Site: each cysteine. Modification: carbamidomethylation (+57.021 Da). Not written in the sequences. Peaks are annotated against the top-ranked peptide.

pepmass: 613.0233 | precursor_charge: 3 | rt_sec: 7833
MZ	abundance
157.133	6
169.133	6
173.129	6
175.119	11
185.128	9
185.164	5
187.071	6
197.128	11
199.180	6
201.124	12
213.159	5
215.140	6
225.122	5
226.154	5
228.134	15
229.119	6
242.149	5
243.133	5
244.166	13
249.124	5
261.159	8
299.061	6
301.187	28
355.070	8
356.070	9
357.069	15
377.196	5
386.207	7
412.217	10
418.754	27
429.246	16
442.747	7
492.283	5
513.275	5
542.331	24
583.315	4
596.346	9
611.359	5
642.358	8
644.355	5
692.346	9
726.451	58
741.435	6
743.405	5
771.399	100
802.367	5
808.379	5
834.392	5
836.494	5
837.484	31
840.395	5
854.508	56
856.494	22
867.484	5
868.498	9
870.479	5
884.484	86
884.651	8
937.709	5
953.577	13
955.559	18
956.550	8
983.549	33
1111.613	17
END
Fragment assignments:
m/z 244.166: y2 +PK
m/z 301.187: y3 +G
m/z 429.246: y4 +Q
m/z 542.331: y5 +L
m/z 726.451: y7 +IA
m/z 854.508: y8 +Q
m/z 953.577: y9 +V
m/z 642.358: b6
m/z 771.399: b7 +E
m/z 386.207: b7(2+)
m/z 884.484: b8 +L
m/z 442.747: b8(2+)
m/z 983.549: b9 +V
m/z 492.283: b9(2+)
m/z 1111.613: b10 +Q
m/z 226.154: y2-18
m/z 412.217: y4-17
m/z 596.346: y6-17
m/z 837.484: y8-17
m/z 377.196: b7-18(2+)
m/z 743.405: a7
m/z 856.494: a8
m/z 955.559: a9
m/z 157.133: IA-28 internal
m/z 173.129: LS-28 internal
m/z 185.128: IA internal
m/z 185.164: LV-28 internal
m/z 187.071: GE internal
m/z 201.124: LS internal
m/z 213.159: LV internal
m/z 215.140: EL-28 internal
m/z 225.122: EL-18 internal
m/z 228.134: VQ internal
m/z 229.119: DL internal
m/z 242.149: QI internal
m/z 243.133: EL internal
What it could be:
#1 LRDLSGELVQIALQGPK - 99%
Mods: none; Explained intensity: 76%; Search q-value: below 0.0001; Protein match: Aminomethyltransferase (gcvT, O67441); Location: 132-148

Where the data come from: The sample originates from Aquifex aeolicus. Sample details: strain: VF5; material: cells; medium: SME mineral medium with H2/CO2 and thiosulfate; time: late exponential phase; extract: soluble fraction. Proteolysis: trypsin. Instrument and fragmentation method: Q Exactive, HCD.